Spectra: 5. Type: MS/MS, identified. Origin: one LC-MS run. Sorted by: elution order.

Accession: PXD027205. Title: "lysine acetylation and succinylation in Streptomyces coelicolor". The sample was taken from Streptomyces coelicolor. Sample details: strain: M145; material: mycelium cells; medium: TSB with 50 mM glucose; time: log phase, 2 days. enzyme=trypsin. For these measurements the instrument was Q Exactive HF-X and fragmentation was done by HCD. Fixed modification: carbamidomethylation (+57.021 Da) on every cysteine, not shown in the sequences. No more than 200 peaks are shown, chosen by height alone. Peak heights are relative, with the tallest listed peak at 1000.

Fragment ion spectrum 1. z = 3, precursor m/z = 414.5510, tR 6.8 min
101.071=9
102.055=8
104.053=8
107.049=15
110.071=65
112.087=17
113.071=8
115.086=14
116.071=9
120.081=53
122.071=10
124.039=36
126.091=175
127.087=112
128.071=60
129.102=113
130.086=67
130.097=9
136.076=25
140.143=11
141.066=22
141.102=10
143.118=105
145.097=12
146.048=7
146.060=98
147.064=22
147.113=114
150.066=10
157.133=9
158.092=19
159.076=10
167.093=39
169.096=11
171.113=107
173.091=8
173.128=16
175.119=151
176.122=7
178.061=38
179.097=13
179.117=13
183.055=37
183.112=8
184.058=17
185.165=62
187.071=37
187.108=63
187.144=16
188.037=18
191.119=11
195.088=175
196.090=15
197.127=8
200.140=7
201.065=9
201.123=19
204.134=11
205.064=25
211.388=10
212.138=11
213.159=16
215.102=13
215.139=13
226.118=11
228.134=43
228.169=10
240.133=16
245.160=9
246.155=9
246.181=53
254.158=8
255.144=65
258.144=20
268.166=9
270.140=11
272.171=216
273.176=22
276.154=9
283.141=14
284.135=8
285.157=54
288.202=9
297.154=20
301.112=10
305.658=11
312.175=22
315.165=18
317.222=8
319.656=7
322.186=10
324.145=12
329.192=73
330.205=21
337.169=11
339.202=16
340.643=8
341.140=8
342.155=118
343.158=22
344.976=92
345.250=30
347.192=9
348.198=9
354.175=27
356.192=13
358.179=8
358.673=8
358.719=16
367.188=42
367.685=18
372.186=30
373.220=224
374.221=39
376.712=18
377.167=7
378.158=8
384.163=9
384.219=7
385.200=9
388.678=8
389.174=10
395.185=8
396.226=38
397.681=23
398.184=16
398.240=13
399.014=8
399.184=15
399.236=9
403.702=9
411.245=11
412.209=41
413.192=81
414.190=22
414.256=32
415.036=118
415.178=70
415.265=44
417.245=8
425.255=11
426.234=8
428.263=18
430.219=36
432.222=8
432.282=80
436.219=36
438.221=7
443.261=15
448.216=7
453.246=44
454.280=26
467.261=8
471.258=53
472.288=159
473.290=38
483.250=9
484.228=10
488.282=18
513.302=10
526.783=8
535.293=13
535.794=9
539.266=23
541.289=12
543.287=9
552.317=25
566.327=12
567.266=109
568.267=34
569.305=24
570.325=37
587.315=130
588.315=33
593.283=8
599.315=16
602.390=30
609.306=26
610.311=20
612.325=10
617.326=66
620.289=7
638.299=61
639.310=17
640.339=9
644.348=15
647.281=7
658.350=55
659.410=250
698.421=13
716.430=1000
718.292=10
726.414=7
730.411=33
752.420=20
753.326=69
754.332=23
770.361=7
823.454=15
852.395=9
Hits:
1) GHFAK(ac)ADVTPR selected as M+1, probable, 90%
Explained intensity: 29%
Order not shown by the fragments: G1-H2, A4-K5
Fragment matches: 373.22: y3, 272.17: y2, 126.09: imm(K(ac)-17), 195.09: b2, 472.29: y4, 175.12: y1, 587.32: y5, 342.16: b3, 143.12: imm(K(ac)), 110.07: imm(H), 255.14: y2-17, 658.35: y6, 285.16: y5-18^2, 120.08: imm(F), 228.13: y4-17^2, 167.09: a2, 374.22: y3 isotope, 473.29: y4 isotope, 588.32: y5 isotope, 454.28: y4-18, 569.31: y5-18, 273.18: y2 isotope, 343.16: b3 isotope, 158.09: y1-17, 112.09: imm(R-17), 196.09: b2 isotope, 356.19: y3-17, 324.15: b3-18, 640.34: y6-18, 395.19: b4-18, 176.12: y1 isotope

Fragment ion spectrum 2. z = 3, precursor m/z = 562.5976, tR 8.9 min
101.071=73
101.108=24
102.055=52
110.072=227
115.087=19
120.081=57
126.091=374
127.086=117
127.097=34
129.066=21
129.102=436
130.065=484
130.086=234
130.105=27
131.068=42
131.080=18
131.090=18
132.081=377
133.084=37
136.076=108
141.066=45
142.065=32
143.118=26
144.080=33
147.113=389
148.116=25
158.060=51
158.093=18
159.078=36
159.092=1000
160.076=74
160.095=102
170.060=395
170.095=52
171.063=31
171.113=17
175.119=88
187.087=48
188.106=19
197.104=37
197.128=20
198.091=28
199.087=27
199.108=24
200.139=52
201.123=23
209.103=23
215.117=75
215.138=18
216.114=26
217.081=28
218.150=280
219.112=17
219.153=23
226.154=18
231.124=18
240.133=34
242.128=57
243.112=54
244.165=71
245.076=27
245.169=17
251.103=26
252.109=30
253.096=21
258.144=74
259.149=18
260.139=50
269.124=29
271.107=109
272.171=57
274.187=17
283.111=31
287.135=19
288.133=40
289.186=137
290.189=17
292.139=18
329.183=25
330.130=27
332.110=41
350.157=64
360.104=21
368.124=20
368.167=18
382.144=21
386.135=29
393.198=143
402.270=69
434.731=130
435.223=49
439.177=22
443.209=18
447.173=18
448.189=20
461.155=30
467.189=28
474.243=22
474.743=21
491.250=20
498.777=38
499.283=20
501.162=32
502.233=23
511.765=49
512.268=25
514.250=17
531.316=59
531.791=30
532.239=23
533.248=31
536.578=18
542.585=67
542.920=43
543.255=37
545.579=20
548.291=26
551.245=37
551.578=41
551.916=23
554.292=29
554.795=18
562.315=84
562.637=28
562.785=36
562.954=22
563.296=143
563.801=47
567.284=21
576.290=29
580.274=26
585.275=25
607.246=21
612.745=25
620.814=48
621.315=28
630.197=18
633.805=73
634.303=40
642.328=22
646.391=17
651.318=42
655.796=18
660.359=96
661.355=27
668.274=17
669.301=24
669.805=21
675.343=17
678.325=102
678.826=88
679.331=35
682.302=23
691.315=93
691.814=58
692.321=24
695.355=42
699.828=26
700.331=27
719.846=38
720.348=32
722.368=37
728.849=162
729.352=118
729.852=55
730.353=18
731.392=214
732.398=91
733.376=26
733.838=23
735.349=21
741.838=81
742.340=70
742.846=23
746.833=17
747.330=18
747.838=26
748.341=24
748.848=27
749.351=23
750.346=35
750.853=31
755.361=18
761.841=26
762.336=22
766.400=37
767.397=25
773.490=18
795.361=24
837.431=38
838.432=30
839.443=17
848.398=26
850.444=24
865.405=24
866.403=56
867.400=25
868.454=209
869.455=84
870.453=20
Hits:
1) WTDDEK(ac)HAEELAAK selected as M+1, secure, 99%
Explained intensity: 39%
Order not shown by the fragments: W1-T2, D3-K6
Fragment matches: 159.09: imm(W), 129.10: y1-18, 147.11: y1, 126.09: imm(K(ac)-17), 218.15: y2, 130.09: y1-17, 110.07: imm(H), 731.39: y7, 868.45: y8, 289.19: y3, 434.73: y8^2, 160.10: imm(W) isotope, 660.36: y6, 732.40: y7 isotope, 869.46: y8 isotope, 402.27: y4, 531.32: y5, 102.06: imm(E), 200.14: y2-18, 260.14: a2, 332.11: int TDD, 288.13: b2, 127.10: imm(K(ac)-17) isotope, 467.19: int HAEE, 330.13: int AEE, 130.11: y1-18 isotope, 143.12: imm(K(ac)), 148.12: y1 isotope, 101.11: imm(K), 850.44: y8-18, 201.12: y2-17, 219.15: y2 isotope, 360.10: int DDE, 870.45: y8 2nd isotope, 290.19: y3 isotope

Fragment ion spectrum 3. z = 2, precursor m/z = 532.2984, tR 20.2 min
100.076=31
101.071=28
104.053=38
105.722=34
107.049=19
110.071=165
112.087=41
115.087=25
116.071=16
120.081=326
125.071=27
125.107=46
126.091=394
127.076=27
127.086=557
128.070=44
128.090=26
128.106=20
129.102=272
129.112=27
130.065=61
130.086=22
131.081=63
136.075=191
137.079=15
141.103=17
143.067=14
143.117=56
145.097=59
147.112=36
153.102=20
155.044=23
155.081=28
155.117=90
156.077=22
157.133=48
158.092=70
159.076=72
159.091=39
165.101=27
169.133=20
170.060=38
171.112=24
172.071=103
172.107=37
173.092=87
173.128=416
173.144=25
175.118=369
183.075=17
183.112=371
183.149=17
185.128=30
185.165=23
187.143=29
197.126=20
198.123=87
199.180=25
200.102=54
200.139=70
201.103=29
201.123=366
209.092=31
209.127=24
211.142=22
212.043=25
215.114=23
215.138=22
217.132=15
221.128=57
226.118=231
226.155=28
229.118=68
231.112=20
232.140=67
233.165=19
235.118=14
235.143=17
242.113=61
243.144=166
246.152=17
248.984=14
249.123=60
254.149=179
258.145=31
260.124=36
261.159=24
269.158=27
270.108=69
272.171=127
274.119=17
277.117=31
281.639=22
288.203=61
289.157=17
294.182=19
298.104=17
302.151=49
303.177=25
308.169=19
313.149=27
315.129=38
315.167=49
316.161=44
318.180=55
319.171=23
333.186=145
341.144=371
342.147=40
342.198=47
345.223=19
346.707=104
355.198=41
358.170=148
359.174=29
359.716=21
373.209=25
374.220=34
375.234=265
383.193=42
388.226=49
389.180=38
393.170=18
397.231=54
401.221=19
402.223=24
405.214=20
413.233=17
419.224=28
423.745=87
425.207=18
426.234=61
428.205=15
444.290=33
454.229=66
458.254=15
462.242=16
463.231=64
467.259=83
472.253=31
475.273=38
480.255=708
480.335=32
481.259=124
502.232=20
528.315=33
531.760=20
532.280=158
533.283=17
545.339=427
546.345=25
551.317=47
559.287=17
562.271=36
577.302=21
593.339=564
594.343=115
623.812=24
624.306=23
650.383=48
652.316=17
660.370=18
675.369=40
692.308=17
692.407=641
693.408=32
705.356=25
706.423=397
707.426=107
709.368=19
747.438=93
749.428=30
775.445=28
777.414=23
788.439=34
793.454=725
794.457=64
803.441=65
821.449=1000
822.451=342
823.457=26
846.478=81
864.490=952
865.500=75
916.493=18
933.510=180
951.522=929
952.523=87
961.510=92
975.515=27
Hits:
1) AK(ac)DLIFTGR selected as M+1, probable, 90%
Explained intensity: 29%
Order not shown by the fragments: A1-K2
Fragment matches: 821.45: y7, 480.26: y4, 593.34: y5, 706.42: y6, 126.09: imm(K(ac)-17), 175.12: y1, 822.45: y7 isotope, 120.08: imm(F), 333.19: y3, 481.26: y4 isotope, 594.34: y5 isotope, 707.43: y6 isotope, 158.09: y1-17, 232.14: y2, 803.44: y7-18, 463.23: y4-17, 143.12: imm(K(ac)), 342.20: int DLI, 316.16: y3-17, 112.09: imm(R-17), 419.22: int IFTG, 129.11: imm(R), 823.46: y7 2nd isotope, 402.22: y7-18^2, 215.11: y2-17, 462.24: y4-18

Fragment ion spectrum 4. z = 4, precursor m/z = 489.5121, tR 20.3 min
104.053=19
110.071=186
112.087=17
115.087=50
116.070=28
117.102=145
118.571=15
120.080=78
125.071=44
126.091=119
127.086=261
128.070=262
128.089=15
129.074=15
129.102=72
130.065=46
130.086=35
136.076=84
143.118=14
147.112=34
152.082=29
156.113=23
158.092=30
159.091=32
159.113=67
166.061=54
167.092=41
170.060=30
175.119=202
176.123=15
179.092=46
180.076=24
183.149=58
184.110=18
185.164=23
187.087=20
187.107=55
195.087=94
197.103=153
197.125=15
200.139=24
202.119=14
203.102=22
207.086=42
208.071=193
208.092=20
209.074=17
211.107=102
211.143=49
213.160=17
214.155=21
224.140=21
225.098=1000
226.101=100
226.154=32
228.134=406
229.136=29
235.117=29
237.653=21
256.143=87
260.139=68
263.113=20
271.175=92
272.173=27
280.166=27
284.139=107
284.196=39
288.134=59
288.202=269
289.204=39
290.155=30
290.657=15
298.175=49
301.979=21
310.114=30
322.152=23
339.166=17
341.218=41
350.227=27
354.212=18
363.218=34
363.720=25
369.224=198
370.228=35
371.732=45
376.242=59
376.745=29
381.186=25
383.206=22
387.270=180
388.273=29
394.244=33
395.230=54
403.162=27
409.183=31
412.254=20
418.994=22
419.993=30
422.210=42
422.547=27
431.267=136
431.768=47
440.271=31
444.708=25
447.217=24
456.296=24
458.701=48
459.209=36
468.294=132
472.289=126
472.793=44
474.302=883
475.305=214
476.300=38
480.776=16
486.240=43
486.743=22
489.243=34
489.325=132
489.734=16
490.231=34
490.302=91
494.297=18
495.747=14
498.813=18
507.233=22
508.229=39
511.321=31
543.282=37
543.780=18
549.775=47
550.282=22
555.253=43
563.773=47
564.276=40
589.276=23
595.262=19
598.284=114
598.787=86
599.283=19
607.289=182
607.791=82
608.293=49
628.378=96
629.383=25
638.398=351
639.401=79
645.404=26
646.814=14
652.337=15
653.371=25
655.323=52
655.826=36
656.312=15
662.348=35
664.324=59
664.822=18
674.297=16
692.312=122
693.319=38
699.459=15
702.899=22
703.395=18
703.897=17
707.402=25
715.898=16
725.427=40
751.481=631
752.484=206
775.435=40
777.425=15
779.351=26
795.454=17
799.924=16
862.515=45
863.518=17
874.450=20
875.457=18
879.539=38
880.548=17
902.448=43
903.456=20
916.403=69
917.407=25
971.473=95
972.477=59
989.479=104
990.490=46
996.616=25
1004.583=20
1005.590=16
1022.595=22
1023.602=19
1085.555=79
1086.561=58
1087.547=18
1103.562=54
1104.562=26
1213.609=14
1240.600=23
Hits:
1) SHPWVGDHPLSPK(ac)SVIR selected as M+1, secure, 99%
Explained intensity: 36%
Order not shown by the fragments: S1-H2, V5-G6, S11-K13
Fragment matches: 225.10: b2, 474.30: y4, 288.20: y2, 475.31: y4 isotope, 175.12: y1, 110.07: imm(H), 387.27: y3, 197.10: a2, 692.31: int PWVGDH, 126.09: imm(K(ac)-17), 598.28: b11-18^2, 226.10: b2 isotope, 271.18: y2-17, 598.79: b11-18^2 isotope, 916.40: b8, 664.32: b6, 395.23: int PLSP, 298.18: int PLS, 458.70: b8^2, 563.77: b10^2, 555.25: int PWVGD, 207.09: b2-18, 564.28: b10^2 isotope, 289.20: y2 isotope, 508.23: b4, 693.32: int PWVGDH isotope, 159.09: imm(W), 409.18: int VGDH, 158.09: y1-17, 310.11: int GDH, 388.27: y3 isotope, 280.17: int PLS-18, 779.35: b7, 917.41: b8 isotope, 456.30: y4-18, 322.15: b3, 507.23: b9^2, 383.21: int PWV, 237.65: y4^2, 112.09: imm(R-17), 176.12: y1 isotope, 143.12: imm(K(ac)), 646.81: b12-18^2

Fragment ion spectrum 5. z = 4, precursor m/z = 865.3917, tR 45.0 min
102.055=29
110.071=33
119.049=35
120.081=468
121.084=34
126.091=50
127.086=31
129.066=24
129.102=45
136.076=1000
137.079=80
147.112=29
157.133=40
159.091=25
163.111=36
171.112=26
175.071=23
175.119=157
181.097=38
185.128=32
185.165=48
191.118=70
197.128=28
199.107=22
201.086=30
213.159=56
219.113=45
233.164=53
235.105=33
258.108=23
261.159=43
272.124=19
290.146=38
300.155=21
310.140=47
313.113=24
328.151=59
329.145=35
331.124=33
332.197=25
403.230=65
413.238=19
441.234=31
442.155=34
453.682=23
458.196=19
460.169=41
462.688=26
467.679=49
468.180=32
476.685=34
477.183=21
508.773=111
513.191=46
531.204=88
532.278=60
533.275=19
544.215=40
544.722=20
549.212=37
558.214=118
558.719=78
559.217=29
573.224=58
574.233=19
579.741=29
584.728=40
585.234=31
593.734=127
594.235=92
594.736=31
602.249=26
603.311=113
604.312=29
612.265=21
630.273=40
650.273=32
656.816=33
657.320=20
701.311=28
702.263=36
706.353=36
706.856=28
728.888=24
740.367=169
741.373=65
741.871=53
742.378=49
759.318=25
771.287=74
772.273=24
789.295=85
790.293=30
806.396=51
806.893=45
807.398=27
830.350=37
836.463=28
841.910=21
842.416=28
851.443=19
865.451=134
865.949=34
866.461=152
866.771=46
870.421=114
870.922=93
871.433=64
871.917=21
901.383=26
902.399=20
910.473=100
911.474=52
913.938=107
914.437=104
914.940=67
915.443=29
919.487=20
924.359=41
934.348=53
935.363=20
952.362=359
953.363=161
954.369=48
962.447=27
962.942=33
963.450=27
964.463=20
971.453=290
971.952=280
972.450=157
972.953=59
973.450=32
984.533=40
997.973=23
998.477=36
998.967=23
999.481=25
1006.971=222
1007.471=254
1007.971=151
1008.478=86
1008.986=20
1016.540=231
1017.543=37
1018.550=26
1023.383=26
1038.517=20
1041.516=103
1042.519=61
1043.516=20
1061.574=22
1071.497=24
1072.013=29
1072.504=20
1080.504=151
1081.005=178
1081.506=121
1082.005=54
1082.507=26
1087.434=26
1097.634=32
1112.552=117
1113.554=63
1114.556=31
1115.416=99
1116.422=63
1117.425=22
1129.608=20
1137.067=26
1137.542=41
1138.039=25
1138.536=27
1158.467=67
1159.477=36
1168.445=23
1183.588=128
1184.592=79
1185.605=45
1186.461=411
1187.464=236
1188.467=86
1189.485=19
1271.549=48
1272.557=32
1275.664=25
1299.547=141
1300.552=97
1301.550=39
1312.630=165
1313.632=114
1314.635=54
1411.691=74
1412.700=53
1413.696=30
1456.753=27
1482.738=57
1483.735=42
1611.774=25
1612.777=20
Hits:
1) ERGDDESYYAIFAN(deam)SGAEAVEAAMK(ac)HAELDR, probable, 90%
Explained intensity: 79%
Order not shown by the fragments: E1-D4
Fragment matches: 136.08: imm(Y), 120.08: imm(F), 1186.46: b10, 952.36: b8, 971.45: y18^2, 971.95: y18^2 isotope, 1007.47: y19^2 isotope, 1187.46: b10 isotope, 1006.97: y19^2, 1081.01: y20^2 isotope, 740.37: y6, 1312.63: y11, 953.36: b8 isotope, 972.45: y18^2 2nd isotope, 175.12: y1, 1007.97: y19^2 2nd isotope, 1080.50: y20^2, 1299.55: b11, 1183.59: y10, 593.73: b10^2, 1081.51: y20^2 2nd isotope, 558.21: b9^2, 1112.55: y9, 1313.63: y11 isotope, 870.42: y16^2, 603.31: y5, 913.94: y17^2, 914.44: y17^2 isotope, 1041.52: y8, 910.47: y7, 1115.42: b9, 1300.55: b11 isotope, 870.92: y16^2 isotope, 594.24: b10^2 isotope, 1008.48: y19^2 3rd isotope, 1188.47: b10 2nd isotope, 789.30: b7, 137.08: imm(Y) isotope, 1184.59: y10 isotope, 558.72: b9^2 isotope, 1411.69: y12, 771.29: b7-18, 191.12: int FA-28, 914.94: y17^2 2nd isotope, 1158.47: a10, 741.37: y6 isotope, 403.23: y3, 1113.55: y9 isotope, 1116.42: b9 isotope, 1042.52: y8 isotope, 532.28: y4, 972.95: y18^2 3rd isotope, 573.22: b5, 1482.74: y13, 1314.64: y11 2nd isotope, 1082.01: y20^2 3rd isotope, 1412.70: y12 isotope, 233.16: int IF-28, 934.35: b8-18, 911.47: y7 isotope, 806.40: y14^2, 126.09: imm(K(ac)-17), 467.68: b8-18^2, 742.38: y6 2nd isotope, 954.37: b8 2nd isotope, 1271.55: a11, 219.11: int FA, 1185.61: y10 2nd isotope, 806.89: y14^2 isotope, 261.16: int IF, 1483.74: y13 isotope, 157.13: int AI-28, 584.73: b10-18^2, 1301.55: b11 2nd isotope, 290.15: y2, 549.21: b9-18^2, 706.35: y12^2, 702.26: b6, 1159.48: a10 isotope, 998.48: y19-18^2 isotope, 329.15: int GAEA, 476.69: b8^2, 121.08: imm(F) isotope, 110.07: imm(H), 235.11: int YA, 331.12: int AN(deam)SG, 656.82: y11^2, 962.94: y18-18^2 isotope, 650.27: b11^2, 468.18: b8-18^2 isotope, 185.13: int AI, 1272.56: a11 isotope, 585.23: b10-18^2 isotope, 1114.56: y9 2nd isotope, 594.74: b10^2 2nd isotope, 1413.70: y12 2nd isotope, 790.29: b7 isotope, 201.09: int AE, 559.22: b9^2 2nd isotope, 604.31: y5 isotope, 915.44: y17^2 3rd isotope, 102.06: a1, 706.86: y12^2 isotope, 842.42: y15^2 isotope, 962.45: y18-18^2, 963.45: y18-18^2 2nd isotope, 807.40: y14^2 2nd isotope, 1087.43: a9, 171.11: int AV, 332.20: int AIF, 1611.77: y14, 772.27: b7-17, 1071.50: y20-18^2, 129.07: int GA, 258.11: int GAE, 1168.45: b10-18, 997.97: y19-18^2, 1117.43: b9 2nd isotope, 477.18: b8^2 isotope, 841.91: y15^2, 300.16: int EAV, 1612.78: y14 isotope, 1043.52: y8 2nd isotope, 657.32: y11^2 isotope, 272.12: int AEA, 458.20: b4